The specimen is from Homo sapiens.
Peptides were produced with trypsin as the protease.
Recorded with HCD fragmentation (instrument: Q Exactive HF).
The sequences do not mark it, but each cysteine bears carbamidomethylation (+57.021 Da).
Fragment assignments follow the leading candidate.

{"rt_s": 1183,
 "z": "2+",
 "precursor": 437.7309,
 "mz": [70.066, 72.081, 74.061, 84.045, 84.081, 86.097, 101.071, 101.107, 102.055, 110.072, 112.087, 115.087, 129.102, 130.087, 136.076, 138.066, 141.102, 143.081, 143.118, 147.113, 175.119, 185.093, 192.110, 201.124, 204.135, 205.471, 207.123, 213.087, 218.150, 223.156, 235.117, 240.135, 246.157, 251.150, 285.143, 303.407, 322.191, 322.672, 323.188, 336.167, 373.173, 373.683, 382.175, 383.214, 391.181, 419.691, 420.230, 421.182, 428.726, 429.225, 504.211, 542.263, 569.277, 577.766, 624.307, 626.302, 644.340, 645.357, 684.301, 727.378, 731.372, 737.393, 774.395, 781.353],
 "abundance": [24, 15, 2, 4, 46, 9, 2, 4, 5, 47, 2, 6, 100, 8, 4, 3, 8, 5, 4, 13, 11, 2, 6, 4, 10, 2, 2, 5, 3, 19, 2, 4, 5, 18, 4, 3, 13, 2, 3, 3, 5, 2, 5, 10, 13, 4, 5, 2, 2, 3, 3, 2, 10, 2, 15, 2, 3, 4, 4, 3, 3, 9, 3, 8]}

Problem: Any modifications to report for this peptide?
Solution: No, none.

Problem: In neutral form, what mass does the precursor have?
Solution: The expression (m/z − 1.00728) × 2 evaluates to 873.447 Da.

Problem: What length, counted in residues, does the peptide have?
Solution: Number of residues: 8.

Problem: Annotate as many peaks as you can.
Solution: 147.113: y1, 204.135: y2, 624.307: y6, 737.393: y7, 251.150: b2, 336.167: b6 2+, 129.102: y1-H2O, 130.087: y1-NH3, 223.156: a2, 428.726: p-H2O 2+, 421.182: int. GEPH, 70.066: immonium P, 84.045: immonium E-H2O, 84.081: immonium K-NH3, 86.097: immonium L/I, 101.107: immonium K, 102.055: immonium E, 110.072: immonium H

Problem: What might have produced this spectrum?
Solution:
* HLGEPHGK (good, 90%)

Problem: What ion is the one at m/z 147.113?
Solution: The peak at m/z 147.113 comes from y1, that is, the last residue (K), charge 1+.

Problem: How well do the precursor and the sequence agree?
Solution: The calculated m/z equals 437.7301; accordingly, the error equals +1.8 ppm.

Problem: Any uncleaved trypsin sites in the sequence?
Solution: Missed cleavages: none.

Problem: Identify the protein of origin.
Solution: Elongin-A (ELOA, Q14241), residues 229 to 236.